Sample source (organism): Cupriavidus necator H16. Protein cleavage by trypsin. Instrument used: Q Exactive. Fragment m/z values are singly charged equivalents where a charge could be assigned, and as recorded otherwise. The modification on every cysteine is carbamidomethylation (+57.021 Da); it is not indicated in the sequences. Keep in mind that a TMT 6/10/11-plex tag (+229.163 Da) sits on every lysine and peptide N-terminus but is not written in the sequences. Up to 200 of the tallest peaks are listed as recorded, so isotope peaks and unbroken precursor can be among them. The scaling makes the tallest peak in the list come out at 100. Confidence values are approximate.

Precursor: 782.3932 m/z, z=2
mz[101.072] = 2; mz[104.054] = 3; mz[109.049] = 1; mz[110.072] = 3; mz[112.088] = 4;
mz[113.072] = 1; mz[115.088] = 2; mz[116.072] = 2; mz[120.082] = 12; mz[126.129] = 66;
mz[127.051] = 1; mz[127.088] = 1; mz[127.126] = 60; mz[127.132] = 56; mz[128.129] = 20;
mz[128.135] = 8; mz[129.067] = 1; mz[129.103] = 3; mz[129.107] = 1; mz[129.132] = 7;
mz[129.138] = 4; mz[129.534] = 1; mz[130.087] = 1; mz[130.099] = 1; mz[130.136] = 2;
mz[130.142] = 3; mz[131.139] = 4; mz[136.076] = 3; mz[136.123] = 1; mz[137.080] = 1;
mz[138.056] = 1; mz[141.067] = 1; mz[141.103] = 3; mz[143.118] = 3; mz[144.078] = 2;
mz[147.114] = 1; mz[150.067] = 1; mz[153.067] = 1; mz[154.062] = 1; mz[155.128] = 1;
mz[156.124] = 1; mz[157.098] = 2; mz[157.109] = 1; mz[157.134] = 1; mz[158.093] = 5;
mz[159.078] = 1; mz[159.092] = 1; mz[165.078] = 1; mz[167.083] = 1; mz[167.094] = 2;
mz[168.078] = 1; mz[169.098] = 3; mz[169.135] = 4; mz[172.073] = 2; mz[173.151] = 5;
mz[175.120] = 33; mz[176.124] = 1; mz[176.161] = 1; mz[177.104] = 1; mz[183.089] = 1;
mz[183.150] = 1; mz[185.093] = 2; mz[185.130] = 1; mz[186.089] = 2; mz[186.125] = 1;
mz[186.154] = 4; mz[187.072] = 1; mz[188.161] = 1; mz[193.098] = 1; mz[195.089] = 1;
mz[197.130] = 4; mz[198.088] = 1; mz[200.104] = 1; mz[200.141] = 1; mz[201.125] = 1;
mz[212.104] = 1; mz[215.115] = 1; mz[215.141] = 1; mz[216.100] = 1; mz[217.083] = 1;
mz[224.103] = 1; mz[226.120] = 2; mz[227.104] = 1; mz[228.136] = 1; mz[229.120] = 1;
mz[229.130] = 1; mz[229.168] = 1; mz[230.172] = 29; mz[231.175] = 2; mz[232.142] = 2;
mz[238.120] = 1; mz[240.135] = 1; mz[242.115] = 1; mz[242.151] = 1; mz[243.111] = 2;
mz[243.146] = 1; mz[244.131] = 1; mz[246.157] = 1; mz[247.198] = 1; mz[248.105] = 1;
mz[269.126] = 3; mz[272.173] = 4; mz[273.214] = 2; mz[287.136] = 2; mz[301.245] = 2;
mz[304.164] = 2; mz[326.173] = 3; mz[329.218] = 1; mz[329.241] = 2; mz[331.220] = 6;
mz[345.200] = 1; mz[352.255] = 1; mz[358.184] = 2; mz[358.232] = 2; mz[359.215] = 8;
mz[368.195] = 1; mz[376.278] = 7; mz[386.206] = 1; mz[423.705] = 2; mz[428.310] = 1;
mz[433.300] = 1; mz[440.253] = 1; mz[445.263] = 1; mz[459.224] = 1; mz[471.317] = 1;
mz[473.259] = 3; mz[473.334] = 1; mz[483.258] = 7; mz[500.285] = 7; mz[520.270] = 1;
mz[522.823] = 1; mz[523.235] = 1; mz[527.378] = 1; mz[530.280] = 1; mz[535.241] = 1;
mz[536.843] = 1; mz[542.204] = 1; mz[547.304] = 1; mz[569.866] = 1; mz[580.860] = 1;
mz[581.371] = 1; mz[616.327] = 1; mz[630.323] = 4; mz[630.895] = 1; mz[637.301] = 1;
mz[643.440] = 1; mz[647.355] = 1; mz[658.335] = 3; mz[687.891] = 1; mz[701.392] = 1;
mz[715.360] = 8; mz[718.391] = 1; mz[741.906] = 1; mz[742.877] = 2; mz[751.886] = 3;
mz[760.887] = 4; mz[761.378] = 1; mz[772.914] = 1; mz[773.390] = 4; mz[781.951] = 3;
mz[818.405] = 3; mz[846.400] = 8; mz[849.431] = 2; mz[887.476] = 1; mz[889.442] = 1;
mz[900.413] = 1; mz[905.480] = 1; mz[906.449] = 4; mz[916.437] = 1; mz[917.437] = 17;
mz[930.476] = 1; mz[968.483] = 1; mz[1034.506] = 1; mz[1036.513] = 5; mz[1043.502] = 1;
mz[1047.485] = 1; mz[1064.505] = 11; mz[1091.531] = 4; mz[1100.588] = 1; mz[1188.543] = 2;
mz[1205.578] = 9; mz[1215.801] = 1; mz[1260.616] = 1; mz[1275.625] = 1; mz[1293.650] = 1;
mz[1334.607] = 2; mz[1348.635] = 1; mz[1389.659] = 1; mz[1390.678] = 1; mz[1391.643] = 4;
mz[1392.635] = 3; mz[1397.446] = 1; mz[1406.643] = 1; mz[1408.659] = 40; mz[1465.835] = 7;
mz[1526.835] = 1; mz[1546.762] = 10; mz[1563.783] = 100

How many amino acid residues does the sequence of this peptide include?
It has 12 residues.

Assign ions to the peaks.
175.12: y1 +R
304.16: y2 +E
500.29: y4 +PV
647.36: y5 +F
718.39: y6 +A
849.43: y7 +M
906.45: y8 +G
1034.51: y9 +Q
1091.53: y10 +G
1205.58: y11 +N
359.22: b1 +E
473.26: b2 +N
530.28: b3 +G
658.34: b4 +Q
715.36: b5 +G
846.40: b6 +M
917.44: b7 +A
1064.51: b8 +F
1260.62: b10 +PV
1389.66: b11 +E
157.11: y1-H2O
158.09: y1-NH3
287.14: y2-NH3
386.21: y3-NH3
483.26: y4-NH3
630.32: y5-NH3
1188.54: y11-NH3
900.41: b7-NH3
1047.49: b8-NH3
331.22: a1
445.26: a2
818.41: a6
889.44: a7
1036.51: a8
773.39: prec-H2O++
1563.78: prec
243.11: internal-GQG
326.17: internal-PVE
101.07: Q immonium
104.05: M immonium
112.09: R-NH3 immonium
120.08: F immonium
230.17: tag ion
126.13: reporter
127.13: reporter
127.13: reporter
128.13: reporter
128.14: reporter
129.13: reporter
129.14: reporter
130.14: reporter
130.14: reporter
131.14: reporter
176.12: y1 isotope
231.18: tag ion isotope

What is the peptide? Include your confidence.
ENGQGMAFPVER [99%]

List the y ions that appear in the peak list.
y1, y2, y4, y5, y6, y7, y8, y9, y10 and y11.